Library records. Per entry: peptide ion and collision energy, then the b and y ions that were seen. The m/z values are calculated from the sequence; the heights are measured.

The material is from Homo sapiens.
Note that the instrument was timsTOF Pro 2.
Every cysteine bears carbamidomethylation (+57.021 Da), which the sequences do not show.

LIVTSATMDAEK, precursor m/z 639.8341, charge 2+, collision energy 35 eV
227.175	60	b2
276.155	78	y2
326.244	68	b3
347.193	57	y3
427.292	49	b4
585.361	82	b6
593.260	75	y5
686.408	23	b7
694.308	100	y6
765.345	50	y7
852.377	89	y8
953.424	75	y9
1052.493	44	y10
1165.577	21	y11

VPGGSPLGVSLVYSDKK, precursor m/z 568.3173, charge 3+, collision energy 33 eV
275.208	46	y2
390.235	53	y3
398.203	31	b5
470.261	35	y8(2+)
477.267	39	y4
495.256	14	b6
519.795	31	y9(2+)
608.340	29	b7
640.330	64	y5
653.374	29	y12(2+)
665.362	64	b8
739.398	100	y6
764.430	26	b9
802.438	44	y16(2+)
851.462	37	b10
852.483	40	y7
939.515	64	y8
964.546	20	b11
1095.604	33	y10
1305.741	18	y12

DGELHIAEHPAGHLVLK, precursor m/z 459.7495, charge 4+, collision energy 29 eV
260.197	33	y2
302.098	72	b3
359.265	59	y3
368.685	50	b7(2+)
415.182	32	b4
417.763	63	y8(2+)
472.349	43	y4
486.293	34	y9(2+)
501.736	100	b9(2+)
552.241	20	b5
585.781	60	b11(2+)
609.408	50	y5
642.875	63	y12(2+)
665.325	41	b6
666.430	52	y6
682.821	46	b13(2+)
711.404	40	y13(2+)
736.362	42	b7
737.467	35	y7
834.520	30	y8
1002.464	8	b9
1171.658	18	y11

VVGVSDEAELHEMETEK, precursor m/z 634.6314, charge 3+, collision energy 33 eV
256.166	59	b3
673.301	74	y11(2+)
766.329	62	y6
774.330	79	y13(2+)
852.375	100	y15(2+)
903.388	38	y7
1145.514	34	y9

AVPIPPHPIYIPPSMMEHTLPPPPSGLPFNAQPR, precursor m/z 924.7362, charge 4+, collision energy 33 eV
272.172	69	y2
400.230	54	y3
415.219	100	y7(2+)
471.267	66	y4
585.310	47	y5
640.841	55	y12(2+)
732.379	40	y6
737.894	64	y14(2+)
829.432	88	y7
913.489	51	y17(2+)
999.537	50	y9
1086.569	25	y10
1111.579	42	b20(2+)
1183.622	36	y11
1349.200	37	b25(2+)
1377.711	59	b26(2+)

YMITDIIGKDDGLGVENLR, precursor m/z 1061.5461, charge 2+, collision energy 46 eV
295.111	48	b2
408.195	77	b3
531.289	47	y4
624.270	17	b5
737.354	100	b6
850.438	62	b7
857.484	70	y8
1087.538	6	y10
1272.654	33	y12
1498.822	36	y14

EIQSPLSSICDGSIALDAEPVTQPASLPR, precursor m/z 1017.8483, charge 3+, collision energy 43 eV
371.193	34	b3
385.256	62	y3
472.288	100	y4
533.306	89	y10(2+)
543.325	66	y5
555.277	62	b5
640.378	59	y6
668.361	51	b6
755.393	80	b7
768.436	58	y7
869.484	69	y8
955.509	51	b9
968.552	5	y9
1065.605	72	y10
1115.540	63	b10
1194.648	52	y11
1265.685	52	y12
1487.705	65	b14

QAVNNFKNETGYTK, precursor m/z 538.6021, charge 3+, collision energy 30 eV
248.160	73	y2
468.245	66	y4
527.257	100	b5
569.293	53	y5
601.296	76	y10(2+)
658.318	67	y11(2+)
698.336	45	y6
707.852	56	y12(2+)
743.370	42	y13(2+)
812.378	45	y7
940.473	59	y8
1087.542	51	y9

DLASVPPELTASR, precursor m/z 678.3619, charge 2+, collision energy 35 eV
229.118	9	b2
300.155	10	b3
333.188	6	y3
387.187	6	b4
434.236	5	y4
486.256	5	b5
547.320	7	y5
583.309	3	b6
676.362	4	y6
773.415	6	y7
870.468	100	y8
969.536	4	y9
1056.568	7	y10
1127.605	3	y11

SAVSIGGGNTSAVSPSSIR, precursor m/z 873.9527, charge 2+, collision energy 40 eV
258.145	55	b3
345.177	89	b4
375.235	57	y3
515.282	18	b6
559.320	44	y5
572.304	37	b7
646.352	100	y6
743.368	45	b9
745.420	41	y7
816.457	57	y8
844.416	28	b10
903.489	33	y9
1004.537	24	y10
1101.553	32	b13
1118.580	34	y11
1175.601	47	y12
1188.585	25	b14
1232.623	43	y13
1289.644	53	y14

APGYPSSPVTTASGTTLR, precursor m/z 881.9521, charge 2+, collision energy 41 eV
226.119	55	b3
389.182	99	b4
389.251	46	y3
486.235	100	b5
490.298	53	y4
547.320	63	y5
573.267	50	b6
634.352	58	y6
660.299	90	b7
705.389	38	y7
806.437	36	y8
856.420	35	b9
907.484	27	y9
1006.553	27	y10
1058.515	33	b11
1103.605	22	y11
1190.638	29	y12
1277.670	43	y13
1374.722	41	y14